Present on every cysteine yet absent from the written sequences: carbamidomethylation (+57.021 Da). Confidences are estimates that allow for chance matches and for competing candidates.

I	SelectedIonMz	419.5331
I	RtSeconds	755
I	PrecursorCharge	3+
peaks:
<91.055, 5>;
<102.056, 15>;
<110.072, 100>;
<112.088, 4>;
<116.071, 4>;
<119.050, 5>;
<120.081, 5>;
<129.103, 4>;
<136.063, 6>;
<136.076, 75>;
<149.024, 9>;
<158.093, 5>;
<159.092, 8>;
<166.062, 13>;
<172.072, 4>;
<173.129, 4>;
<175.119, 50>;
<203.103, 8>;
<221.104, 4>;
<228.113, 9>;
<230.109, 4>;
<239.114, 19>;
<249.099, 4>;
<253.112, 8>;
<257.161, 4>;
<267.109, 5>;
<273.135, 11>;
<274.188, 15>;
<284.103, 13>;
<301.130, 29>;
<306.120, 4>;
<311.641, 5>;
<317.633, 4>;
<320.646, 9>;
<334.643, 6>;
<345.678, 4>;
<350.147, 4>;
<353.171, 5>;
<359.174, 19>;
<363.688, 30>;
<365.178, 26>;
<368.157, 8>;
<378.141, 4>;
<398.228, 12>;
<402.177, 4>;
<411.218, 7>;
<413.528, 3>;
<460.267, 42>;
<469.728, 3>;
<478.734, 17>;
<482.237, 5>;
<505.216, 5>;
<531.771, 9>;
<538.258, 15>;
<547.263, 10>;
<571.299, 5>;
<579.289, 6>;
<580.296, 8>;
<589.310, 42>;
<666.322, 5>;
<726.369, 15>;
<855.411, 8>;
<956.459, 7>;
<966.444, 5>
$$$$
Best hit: YHTEHEWVR 99%
Precursor mass error: +3.2 ppm; Explained intensity: 74%; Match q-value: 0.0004; Source protein: Glycine cleavage system H protein (gcvH, A0A0S4KW57); Residues: 8-16; Neutral mass: 1255.577 Da
Peak assignments: 175.119 -> y1 | 274.188 -> y2 | 460.267 -> y3 | 589.310 -> y4 | 726.369 -> y5 | 363.688 -> y5++ | 855.411 -> y6 | 956.459 -> y7 | 478.734 -> y7++ | 547.263 -> y8++ | 365.178 -> y8+++ | 301.130 -> b2 | 402.177 -> b3 | 334.643 -> b5++ | 158.093 -> y1-NH3 | 257.161 -> y2-NH3 | 571.299 -> y4-H2O | 469.728 -> y7-H2O++ | 538.258 -> y8-H2O++ | 273.135 -> a2 | 413.528 -> precursor-H2O+++ | 221.104 -> int HT-H2O | 239.114 -> int HT | 249.099 -> int EH-H2O | 267.109 -> int EH | 350.147 -> int HTE-H2O | 368.157 -> int HTE | 505.216 -> int HTEH | 102.056 -> imm. E | 110.072 -> imm. H | 112.088 -> imm. R-NH3 | 136.076 -> imm. Y | 159.092 -> imm. W

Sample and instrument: Sample origin: Candidatus Nitrospira inopinata. The sample was digested using trypsin. Instrument: Q Exactive HF (fragmentation by HCD).